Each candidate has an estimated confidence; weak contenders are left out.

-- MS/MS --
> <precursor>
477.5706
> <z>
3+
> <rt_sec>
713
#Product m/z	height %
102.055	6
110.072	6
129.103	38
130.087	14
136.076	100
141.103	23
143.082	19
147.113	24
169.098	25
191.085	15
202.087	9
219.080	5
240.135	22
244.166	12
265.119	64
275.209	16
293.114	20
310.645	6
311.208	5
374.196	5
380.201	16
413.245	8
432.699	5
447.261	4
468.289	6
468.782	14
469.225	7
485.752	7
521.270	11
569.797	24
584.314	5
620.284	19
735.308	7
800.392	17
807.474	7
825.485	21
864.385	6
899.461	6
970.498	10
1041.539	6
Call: YEPAAVSEHGDKK
Estimated probability: 0.99
PTMs: none; Formula: C62H95N17O22; Mass error: +4.3 ppm; Share of listed intensity explained: 75%; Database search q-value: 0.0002; Source protein: Sodium/potassium-transporting ATPase subunit alpha-1 (Atp1a1, Q8VDN2); Protein positions: 10-22; Protein's organism: Mus musculus; Precursor neutral mass: 1429.690 Da; Residues whose order the peaks leave open: Y1-E2, S7-E8, G10-D11
Matched peaks: 136.08 -> Y immonium, 265.12 -> a2+, 129.10 -> y1-H2O+, 169.10 -> PA internal, 569.80 -> y11++, 147.11 -> y1+, 141.10 -> PA-CO internal, 240.14 -> PAA internal, 293.11 -> b2+, 143.08 -> AA internal, 800.39 -> y7+, 380.20 -> y11+++, 275.21 -> y2+, 130.09 -> y1-NH3+, 521.27 -> y10++, 970.50 -> y9+, 485.75 -> y9++, 899.46 -> y8+, 110.07 -> H immonium, 102.06 -> E immonium, 1041.54 -> y10+, 584.31 -> y5+, 447.26 -> y4+

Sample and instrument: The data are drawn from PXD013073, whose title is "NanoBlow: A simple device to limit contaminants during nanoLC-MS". The specimen is from Mus musculus. The sample: material: brain tryptic digest; dose: 500 ng peptide injected. The peptides come from proteins digested with trypsin. MS2 spectra: HCD, acquired on Q Exactive.